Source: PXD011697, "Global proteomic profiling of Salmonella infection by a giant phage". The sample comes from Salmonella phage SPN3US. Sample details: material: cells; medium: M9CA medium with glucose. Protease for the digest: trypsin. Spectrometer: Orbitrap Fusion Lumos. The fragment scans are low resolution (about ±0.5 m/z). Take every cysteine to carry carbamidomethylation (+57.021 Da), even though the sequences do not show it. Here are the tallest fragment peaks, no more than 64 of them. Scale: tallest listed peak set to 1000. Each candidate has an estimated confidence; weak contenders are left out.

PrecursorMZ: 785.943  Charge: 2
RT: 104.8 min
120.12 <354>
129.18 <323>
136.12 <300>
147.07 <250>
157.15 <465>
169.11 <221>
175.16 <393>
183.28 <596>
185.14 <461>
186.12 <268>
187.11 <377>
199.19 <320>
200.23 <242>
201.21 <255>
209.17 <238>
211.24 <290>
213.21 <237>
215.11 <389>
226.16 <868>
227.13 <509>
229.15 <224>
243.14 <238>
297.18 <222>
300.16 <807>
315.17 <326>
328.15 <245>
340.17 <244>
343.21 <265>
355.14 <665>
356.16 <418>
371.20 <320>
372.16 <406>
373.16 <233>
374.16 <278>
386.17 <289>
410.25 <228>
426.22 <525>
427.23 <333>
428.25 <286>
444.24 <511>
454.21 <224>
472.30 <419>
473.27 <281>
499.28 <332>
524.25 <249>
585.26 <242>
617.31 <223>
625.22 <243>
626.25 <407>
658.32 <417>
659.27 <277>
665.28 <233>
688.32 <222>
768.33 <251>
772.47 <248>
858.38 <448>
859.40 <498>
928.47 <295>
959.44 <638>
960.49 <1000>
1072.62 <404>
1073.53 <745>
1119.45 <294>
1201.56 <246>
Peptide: ALDAQLTSLADALLR, very high
Molecular formula: C68H119N19O23
Theoretical neutral mass: 1569.8726 Da
Bonds covered: 10 of 14
From protein: Uncharacterized protein (SPN3US_0107, G5DEK0)
Organism: Salmonella phage
Assigned peaks: 175.16 y(1) +R, 472.30 y(4) +ALL, 658.32 y(6) +AD, 386.17 y(7)++ +L, 858.38 y(8) +S, 959.44 y(9) +T, 1072.62 y(10) +L, 185.14 b(2) +AL, 300.16 b(3) +D, 371.20 b(4) +A, 499.28 b(5) +Q, 454.21 y(4)-H2O, 157.15 a(2), 343.21 a(4)